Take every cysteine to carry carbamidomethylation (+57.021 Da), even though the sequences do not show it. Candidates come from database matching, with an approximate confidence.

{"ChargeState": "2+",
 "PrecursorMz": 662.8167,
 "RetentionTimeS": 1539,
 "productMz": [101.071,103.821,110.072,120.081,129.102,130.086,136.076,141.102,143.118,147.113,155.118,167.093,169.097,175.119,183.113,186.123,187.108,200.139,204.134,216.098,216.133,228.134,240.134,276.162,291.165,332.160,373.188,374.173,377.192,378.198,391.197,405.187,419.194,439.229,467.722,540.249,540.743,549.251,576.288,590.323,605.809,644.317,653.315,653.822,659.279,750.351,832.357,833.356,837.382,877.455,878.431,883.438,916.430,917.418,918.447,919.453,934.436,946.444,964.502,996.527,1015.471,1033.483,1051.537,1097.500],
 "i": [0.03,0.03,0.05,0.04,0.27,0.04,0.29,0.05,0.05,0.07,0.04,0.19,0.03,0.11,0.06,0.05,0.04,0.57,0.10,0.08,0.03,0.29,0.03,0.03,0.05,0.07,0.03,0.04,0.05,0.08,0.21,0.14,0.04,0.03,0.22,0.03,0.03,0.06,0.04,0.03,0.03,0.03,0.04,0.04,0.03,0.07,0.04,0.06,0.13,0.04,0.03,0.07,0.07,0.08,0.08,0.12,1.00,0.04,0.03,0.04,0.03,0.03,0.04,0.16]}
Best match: NLYPSSSHYTR
Match probability: 99%
Calculated monoisotopic mass: 1323.6208 Da
Precursor mass error: -1.4 ppm
Explained intensity: 60%
Bonds covered: 8 of 10
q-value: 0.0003
Protein match: SGT1 homolog, MIS12 kinetochore complex assembly cochaperone (SUGT1, A0A9L0S3F5)
Order taken from the database: N1-L2, Y9-T10
Peak labels:
110.072  Imm-H
136.076  Imm-Y
175.119  y1
200.139  a2
228.134  b2
332.160  y5(2+)
373.188  b3-18
374.173  b3-17
391.197  b3
419.194  y7(2+)
439.229  y3
467.722  y8(2+)
540.249  y9-18(2+)
540.743  y9-17(2+)
549.251  y9(2+)
576.288  y4
659.279  int PSSSHY
750.351  y6
837.382  y7
916.430  y8-18
917.418  y8-17
934.436  y8
1097.500  y9

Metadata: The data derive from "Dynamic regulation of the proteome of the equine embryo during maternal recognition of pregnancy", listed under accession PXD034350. Source species: Equus caballus. The sample: material: embryo (conceptus). The peptides result from digestion with trypsin. Instrument: Q Exactive HF (fragmentation by HCD).